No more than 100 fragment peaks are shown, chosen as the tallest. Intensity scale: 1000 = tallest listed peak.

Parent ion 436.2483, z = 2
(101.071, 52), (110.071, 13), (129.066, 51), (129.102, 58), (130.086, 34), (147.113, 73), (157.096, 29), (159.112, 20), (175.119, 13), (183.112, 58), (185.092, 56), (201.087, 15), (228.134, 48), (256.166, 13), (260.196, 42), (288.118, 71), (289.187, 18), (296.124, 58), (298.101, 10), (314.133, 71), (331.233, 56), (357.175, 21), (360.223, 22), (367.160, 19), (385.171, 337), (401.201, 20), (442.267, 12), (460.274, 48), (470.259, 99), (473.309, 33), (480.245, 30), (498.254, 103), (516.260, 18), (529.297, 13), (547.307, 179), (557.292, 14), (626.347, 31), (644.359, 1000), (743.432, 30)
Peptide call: QVPSDVVK
Match confidence: high
Also possible: none found
Modifications: none; Theoretical neutral mass: 870.4811 Da; Matched intensity: 62%; Neutral mass: 870.482 Da
Annotation: 101.07: a1, 129.10: y1-H2O, 130.09: y1-NH3, 147.11: y1, 157.10: internal-PS-CO, 185.09: internal-PS, 228.13: b2, 401.20: internal-SDVV, 442.27: y4-H2O, 460.27: y4, 498.25: internal-PSDVV, 529.30: y5-H2O, 547.31: y5, 626.35: y6-H2O, 644.36: y6, 743.43: y7

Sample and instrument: Proteolysis was carried out with trypsin. Run on Orbitrap Fusion Lumos.